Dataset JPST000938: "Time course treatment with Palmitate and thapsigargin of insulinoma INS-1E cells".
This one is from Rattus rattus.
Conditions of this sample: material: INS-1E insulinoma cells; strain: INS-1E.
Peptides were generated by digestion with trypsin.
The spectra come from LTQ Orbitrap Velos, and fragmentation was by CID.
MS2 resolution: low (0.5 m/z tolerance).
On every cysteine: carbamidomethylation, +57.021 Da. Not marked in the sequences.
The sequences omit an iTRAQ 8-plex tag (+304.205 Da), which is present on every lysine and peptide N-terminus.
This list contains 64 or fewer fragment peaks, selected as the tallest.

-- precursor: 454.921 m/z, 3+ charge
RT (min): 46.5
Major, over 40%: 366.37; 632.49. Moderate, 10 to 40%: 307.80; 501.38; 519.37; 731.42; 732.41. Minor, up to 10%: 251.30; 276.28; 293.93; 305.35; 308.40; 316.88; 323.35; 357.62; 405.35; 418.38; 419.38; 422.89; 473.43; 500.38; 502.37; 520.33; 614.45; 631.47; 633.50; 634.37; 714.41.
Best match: ITLPNDETR
Posterior probability: 0.99
PTMs: only the fixed ones
Elemental formula: C51[13C]7H99N16[15N]O20
Share of listed intensity explained: 82%
Cleavages seen: 4 of 8
Neutral mass: 1361.741 Da
Order not fixed by the main ion series: P4-E7, T8-R9
Fragment annotation: y2 at 276.28, y6^2 at 366.37, b1 at 418.38, b1 M+1 at 419.38, y8^2 at 473.43, b2-H2O at 501.38, b2-H2O M+1 at 502.37, b2 at 519.37, b3-H2O at 614.45, b3 at 632.49, b3 M+1 at 633.50, y6 at 731.42, y6 M+1 at 732.41